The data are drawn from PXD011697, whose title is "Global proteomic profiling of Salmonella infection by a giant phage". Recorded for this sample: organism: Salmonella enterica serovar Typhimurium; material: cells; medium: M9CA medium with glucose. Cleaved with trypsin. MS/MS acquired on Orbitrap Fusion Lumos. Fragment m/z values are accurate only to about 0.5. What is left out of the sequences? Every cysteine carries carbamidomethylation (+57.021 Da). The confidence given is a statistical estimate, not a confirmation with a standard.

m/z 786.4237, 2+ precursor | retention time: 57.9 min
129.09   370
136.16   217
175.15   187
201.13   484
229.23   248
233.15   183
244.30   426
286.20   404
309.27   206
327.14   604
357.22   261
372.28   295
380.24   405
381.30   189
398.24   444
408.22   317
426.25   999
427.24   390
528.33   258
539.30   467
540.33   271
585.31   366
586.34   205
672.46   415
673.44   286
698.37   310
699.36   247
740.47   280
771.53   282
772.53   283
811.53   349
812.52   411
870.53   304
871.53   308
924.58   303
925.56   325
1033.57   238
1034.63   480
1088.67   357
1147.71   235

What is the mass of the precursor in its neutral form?
From (m/z − 1.00728) × 2 we get 1570.833 Da.

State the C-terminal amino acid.
K, that is, lysine.

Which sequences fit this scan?
(-17.03)-QNTVLYVVGQDKPK, 0.99

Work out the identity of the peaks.
244.30 = y2; 372.28 = y3; 672.46 = y6; 771.53 = y7; 870.53 = y8; 1033.57 = y9; 327.14 = b3; 426.25 = b4; 539.30 = b5; 129.09 = y1-18; 309.27 = b3-18; 408.22 = b4-18; 398.24 = a4; 136.16 = imm. Y; 427.24 = b4 iso1

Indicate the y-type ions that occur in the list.
y2, y3, y6, y7, y8 and y9.

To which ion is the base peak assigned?
The signal at m/z 426.25 is annotated b4: the first 4 residues (QNTV), charge 1+.

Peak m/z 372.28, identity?
What appears at m/z 372.28 is y3, namely the last 3 residues (KPK), charge 1+.